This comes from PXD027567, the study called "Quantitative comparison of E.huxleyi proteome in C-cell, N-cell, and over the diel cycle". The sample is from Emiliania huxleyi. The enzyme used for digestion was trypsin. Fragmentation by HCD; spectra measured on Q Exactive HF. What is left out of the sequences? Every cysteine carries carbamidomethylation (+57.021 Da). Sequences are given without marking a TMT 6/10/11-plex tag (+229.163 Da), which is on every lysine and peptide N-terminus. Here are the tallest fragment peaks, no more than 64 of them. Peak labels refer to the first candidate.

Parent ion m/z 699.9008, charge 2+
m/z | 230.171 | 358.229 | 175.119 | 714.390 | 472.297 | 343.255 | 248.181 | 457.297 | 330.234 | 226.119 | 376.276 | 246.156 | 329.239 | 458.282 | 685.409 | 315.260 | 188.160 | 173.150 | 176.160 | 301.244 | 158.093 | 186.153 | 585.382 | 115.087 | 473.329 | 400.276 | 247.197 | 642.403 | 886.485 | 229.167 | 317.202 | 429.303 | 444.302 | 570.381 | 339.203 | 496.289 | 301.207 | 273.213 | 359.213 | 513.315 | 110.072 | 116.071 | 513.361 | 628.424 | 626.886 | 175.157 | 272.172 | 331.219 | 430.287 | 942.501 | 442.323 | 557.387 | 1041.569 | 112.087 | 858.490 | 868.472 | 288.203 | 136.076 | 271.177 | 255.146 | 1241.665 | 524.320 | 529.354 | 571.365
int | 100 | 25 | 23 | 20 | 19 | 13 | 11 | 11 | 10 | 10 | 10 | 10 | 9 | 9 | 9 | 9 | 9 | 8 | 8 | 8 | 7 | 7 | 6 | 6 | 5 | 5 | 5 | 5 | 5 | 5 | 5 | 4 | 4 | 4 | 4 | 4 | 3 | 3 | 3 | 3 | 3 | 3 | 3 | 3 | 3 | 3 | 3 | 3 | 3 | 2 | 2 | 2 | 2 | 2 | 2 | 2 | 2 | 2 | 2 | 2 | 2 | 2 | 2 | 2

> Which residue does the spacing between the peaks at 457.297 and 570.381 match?
Subtraction gives 113.084, which matches the residue mass of leucine or isoleucine (L/I) (113.084).

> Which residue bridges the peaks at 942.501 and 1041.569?
Gap: 99.068 | Match: valine (V) | Residue mass: 99.068

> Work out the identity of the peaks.
imm. R-NH3 at 112.087; y1-NH3 at 158.093; y1 at 175.119; whole tag at 230.171; y2-NH3 at 271.177; y2 at 288.203; a1 at 330.234; internal-PQL at 339.203; b1 at 358.229; a2 at 429.303; b2 at 457.297; y4-NH3 at 496.289; y4 at 513.315; b3 at 570.381; b4 at 685.409; y7 at 714.390; a7 at 858.490; b7-H2O at 868.472; b7 at 886.485; y9 at 942.501; y10 at 1041.569

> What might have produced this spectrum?
QVLDGGSPQLR - secure, 99%

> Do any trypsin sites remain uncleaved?
Zero.

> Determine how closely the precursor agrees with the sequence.
The m/z calculates to 699.8988, so the error is +2.9 ppm.